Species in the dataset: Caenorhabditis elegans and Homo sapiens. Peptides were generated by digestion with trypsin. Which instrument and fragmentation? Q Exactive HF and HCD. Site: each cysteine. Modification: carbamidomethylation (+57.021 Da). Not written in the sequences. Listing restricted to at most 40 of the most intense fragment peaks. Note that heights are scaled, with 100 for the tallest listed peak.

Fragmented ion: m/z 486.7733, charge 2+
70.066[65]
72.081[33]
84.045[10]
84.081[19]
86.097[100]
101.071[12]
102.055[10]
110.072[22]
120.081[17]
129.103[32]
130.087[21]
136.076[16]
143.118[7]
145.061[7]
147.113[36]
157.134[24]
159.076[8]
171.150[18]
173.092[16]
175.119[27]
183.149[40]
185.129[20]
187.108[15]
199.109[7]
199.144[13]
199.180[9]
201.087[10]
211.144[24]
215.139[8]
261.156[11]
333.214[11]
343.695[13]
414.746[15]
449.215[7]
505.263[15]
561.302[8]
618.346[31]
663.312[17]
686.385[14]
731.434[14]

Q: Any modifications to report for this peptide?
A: No modification to report.

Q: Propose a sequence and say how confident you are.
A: GSPLLGDSVK
Certainty: very strong, 99%

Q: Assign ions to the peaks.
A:
y1 147.113
y3 333.214
y5 505.263
y6 618.346
y7 731.434
y8 2+ 414.746
b2 145.061
y1-H2O 129.103
y1-NH3 130.087
PL-CO internal 183.149
SV internal 187.108
PL internal 211.144
immonium P 70.066
immonium V 72.081
immonium K-NH3 84.081
immonium L/I 86.097

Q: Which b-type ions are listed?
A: b2.

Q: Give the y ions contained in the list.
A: y1, y3, y5, y6, y7 and y8.

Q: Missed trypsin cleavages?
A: No missed cleavages.

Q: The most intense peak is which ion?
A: The ion immonium L/I accounts for m/z 86.097: the immonium ion of leucine or isoleucine.